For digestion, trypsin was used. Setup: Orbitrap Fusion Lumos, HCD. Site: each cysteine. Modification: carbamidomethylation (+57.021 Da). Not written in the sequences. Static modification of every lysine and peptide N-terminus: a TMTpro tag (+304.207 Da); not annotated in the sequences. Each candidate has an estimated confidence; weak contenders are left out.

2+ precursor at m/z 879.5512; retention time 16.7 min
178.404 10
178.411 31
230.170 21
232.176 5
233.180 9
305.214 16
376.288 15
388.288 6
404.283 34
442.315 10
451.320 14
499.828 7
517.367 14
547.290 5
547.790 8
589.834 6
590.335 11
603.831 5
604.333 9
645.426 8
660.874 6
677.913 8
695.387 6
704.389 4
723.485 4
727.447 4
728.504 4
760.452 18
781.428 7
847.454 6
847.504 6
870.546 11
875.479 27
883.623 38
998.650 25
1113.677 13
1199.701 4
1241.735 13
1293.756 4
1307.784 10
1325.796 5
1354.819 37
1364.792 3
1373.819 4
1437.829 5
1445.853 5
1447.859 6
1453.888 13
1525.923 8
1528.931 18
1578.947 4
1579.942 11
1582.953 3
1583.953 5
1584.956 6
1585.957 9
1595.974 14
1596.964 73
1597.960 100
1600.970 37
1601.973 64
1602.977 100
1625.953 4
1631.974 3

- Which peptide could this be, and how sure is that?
  VLQDDKK, almost certain, 99%

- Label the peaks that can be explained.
  - y2+, 883.623
- y6+, 1354.819
- b1+, 404.283
- b5+, 875.479
- y3+, 998.650
- b4+, 760.452
- intact tag, 305.214
- a1+, 376.288
- y1+, 451.320
- b2+, 517.367
- y4+, 1113.677
- y5+, 1241.735
- precursor-H2O++, 870.546
- b6+, 1307.784
- b3+, 645.426
- y6++, 677.913

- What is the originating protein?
  Large proline-rich protein BAG6 (BAG6, P46379), residues 65 to 71.